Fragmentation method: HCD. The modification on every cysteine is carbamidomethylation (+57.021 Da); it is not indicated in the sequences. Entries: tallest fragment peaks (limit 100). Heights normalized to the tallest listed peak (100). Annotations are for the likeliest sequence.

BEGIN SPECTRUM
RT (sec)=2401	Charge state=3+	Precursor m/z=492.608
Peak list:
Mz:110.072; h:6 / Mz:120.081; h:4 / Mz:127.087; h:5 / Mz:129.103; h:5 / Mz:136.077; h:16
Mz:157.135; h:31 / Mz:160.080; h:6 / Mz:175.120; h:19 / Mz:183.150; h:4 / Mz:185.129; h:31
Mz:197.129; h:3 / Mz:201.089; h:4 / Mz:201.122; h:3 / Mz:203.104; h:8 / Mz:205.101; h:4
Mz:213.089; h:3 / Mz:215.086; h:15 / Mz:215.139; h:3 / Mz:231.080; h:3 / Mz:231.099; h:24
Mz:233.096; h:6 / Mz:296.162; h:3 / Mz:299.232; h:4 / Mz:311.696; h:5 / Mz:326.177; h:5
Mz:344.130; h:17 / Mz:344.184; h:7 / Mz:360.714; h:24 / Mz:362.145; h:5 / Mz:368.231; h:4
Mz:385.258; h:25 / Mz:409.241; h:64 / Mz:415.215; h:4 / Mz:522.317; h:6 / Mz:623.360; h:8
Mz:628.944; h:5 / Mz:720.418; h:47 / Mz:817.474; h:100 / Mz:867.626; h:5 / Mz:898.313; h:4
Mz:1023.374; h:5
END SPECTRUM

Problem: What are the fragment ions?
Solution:
110.072  imm H
157.135  a2
175.120  y1
185.129  b2
203.104  int. TE-CO
205.101  int. MT-CO
213.089  int. TE-H2O
215.086  int. MT-H2O
231.099  int. TE
233.096  int. MT
296.162  int. PPT
344.184  int. TEL
360.714  y6 2+
368.231  y3-NH3
385.258  y3
409.241  y7 2+
522.317  y4
623.360  y5
720.418  y6
817.474  y7

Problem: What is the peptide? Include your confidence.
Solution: IAMTELPPTHPIR
Confidence: 0.99

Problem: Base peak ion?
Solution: m/z 817.474 is due to y7, that is, the last 7 residues (PPTHPIR), charge 1+.

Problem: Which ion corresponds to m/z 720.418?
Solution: m/z 720.418 is y6: the last 6 residues (PTHPIR), charge 1+.